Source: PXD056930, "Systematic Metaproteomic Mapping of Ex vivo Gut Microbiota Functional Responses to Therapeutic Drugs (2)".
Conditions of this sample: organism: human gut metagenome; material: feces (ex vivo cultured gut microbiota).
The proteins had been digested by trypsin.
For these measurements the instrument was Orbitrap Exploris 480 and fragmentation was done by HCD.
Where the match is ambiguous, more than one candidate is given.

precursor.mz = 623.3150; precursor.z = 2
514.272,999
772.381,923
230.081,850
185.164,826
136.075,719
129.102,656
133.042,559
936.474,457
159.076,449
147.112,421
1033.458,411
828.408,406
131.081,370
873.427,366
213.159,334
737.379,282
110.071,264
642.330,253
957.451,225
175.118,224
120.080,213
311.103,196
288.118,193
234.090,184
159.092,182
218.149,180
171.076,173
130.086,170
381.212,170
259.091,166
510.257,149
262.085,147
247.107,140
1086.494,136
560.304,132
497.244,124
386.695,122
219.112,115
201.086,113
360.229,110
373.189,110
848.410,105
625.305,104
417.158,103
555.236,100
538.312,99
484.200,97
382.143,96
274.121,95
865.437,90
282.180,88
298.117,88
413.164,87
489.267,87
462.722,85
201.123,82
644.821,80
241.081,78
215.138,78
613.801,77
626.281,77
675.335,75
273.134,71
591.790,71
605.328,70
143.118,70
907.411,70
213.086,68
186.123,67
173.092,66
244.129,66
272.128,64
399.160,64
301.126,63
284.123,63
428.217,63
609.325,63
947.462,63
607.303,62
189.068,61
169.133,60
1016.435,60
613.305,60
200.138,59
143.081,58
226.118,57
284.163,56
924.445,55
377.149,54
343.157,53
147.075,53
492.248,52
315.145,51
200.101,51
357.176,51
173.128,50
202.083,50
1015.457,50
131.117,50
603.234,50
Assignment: VLC[Carbamidomethyl]TPDAEAAAK
ID confidence: firm
Theoretical neutral mass: 1244.6071 Da
Mass error: +6.7 ppm
Intensity explained: 35%
Cleavages seen: 8 of 11
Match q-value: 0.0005
Precursor neutral mass: 1244.615 Da
Order taken from the database: V1-L2, E8-A10
Identified fragments: {"129.102": "y1-H2O", "130.086": "y1-NH3", "133.042": "C(cam) immonium", "147.112": "y1", "185.164": "a2", "200.138": "y2-H2O", "201.123": "y2-NH3", "213.159": "b2", "218.149": "y2", "284.123": "int. PDA", "373.189": "b3", "386.695": "y8^2", "413.164": "int. PDAE", "428.217": "y9-H2O^2", "484.200": "int. PDAEA", "489.267": "y5", "555.236": "int. PDAEAA", "560.304": "y6", "675.335": "y7", "772.381": "y8", "873.427": "y9", "1015.457": "y10-H2O", "1016.435": "y10-NH3", "1033.458": "y10"}